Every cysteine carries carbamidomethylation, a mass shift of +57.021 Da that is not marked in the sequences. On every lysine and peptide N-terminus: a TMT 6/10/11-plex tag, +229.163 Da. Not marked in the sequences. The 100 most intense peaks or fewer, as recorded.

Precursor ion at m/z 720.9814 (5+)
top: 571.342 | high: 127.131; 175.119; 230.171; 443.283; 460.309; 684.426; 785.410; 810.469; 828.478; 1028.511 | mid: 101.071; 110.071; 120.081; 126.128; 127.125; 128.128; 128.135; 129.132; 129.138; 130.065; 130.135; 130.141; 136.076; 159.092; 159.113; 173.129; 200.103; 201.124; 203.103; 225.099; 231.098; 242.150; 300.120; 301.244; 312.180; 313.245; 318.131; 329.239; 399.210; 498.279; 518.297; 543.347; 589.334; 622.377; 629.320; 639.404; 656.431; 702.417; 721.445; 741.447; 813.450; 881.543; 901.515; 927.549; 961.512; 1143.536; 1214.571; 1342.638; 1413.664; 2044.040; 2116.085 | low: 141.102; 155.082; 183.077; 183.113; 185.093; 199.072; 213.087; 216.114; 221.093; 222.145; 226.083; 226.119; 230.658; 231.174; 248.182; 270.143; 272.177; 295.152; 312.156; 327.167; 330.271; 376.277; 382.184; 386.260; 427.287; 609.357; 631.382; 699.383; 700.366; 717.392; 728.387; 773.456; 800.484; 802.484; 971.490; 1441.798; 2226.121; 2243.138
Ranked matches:
- VNQIGSVTESLQACKLAQAN(deam)GWGVMVSHR via the M+1 peak [0.90]
Modifications: deamidation on N20 | Monoisotopic mass: 3598.8754 Da | Share of listed intensity explained: 81% | Protein: Alpha-enolase (ENO1, P06733) | Location: 344-372 | Stretches of unproven order: T8-L11, Q12-A13, C14-L16
Interpreted peaks:
101.071	Q immonium
110.071	H immonium
126.128	tag reporter
127.125	tag reporter
127.131	tag reporter
128.128	tag reporter
128.135	tag reporter
129.132	tag reporter
129.138	tag reporter
130.135	tag reporter
130.141	tag reporter
159.092	W immonium
173.129	internal VT-CO
175.119	y(1)
183.113	internal VT-H2O
200.103	internal QA
201.124	internal VT
203.103	internal TE-CO
213.087	internal TE-H2O
225.099	internal SH
230.171	tag ion
231.098	internal TE
231.174	tag ion M+1
242.150	internal QI
295.152	y(2)-NH3
300.120	internal TES-H2O
301.244	a(1)
312.180	y(2)
318.131	internal TES
329.239	b(1)
382.184	y(3)-NH3
399.210	y(3)
443.283	b(2)
498.279	y(4)
518.297	internal CK
543.347	a(3)
571.342	b(3)
589.334	internal ACK
629.320	y(5)
631.382	internal CKL
656.431	a(4)
684.426	b(4)
702.417	internal ACKL
717.392	internal QACK
728.387	y(6)
741.447	b(5)
785.410	y(7)
800.484	a(6)
810.469	b(6)-H2O
828.478	b(6)
927.549	b(7)
971.490	y(8)
1028.511	y(9)
1143.536	y(10)
1214.571	y(11)
1342.638	y(12)
1413.664	y(13)
2044.040	y(16)
2226.121	y(18)-NH3
2243.138	y(18)

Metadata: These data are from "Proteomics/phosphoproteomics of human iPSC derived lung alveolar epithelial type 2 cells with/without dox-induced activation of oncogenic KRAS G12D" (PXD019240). The specimen is from Homo sapiens. Proteins were cut into peptides with trypsin. The instrument in this experiment was Q Exactive HF-X. Multiply charged fragments may be listed at their singly charged m/z, since the data were charge-deconvoluted.